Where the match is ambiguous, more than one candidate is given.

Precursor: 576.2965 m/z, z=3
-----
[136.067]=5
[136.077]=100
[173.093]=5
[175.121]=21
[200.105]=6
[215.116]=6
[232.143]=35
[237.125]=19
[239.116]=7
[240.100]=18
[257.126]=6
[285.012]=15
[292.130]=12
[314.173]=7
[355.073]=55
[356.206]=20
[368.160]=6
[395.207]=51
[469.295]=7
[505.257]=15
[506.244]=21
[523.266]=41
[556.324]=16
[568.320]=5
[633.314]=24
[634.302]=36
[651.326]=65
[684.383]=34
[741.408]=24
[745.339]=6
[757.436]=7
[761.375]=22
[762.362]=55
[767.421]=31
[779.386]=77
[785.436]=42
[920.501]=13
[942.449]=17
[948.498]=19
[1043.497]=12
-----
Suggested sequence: (carb)-RRISQTYQQQYGR
P(correct): 0.90
Elemental formula: C72H115N27O23
Precursor error: +1.0 ppm
Share of listed intensity explained: 71%
Cleavages seen: 9 of 12
Protein: Annexin A4 (ANXA4, P09525)
Location: 122-134
Order not fixed by the main ion series: R1-I3, S4-Q5
Fragment assignments: [(175.121, "y1 +R"), (232.143, "y2 +G"), (395.207, "y3 +Y"), (523.266, "y4 +Q"), (651.326, "y5 +Q"), (779.386, "y6 +Q"), (942.449, "y7 +Y"), (1043.497, "y8 +T"), (469.295, "b3 +(carb)-RRI"), (684.383, "b5 +SQ"), (785.436, "b6 +T"), (948.498, "b7 +Y"), (215.116, "y2-NH3"), (505.257, "y4-H2O"), (506.244, "y4-NH3"), (634.302, "y5-NH3"), (762.362, "y6-NH3"), (767.421, "b6-H2O"), (257.126, "internal QQ"), (292.130, "internal YQ"), (136.077, "Imm-Y")]

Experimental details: Source species: Homo sapiens. Fragmentation was done with HCD.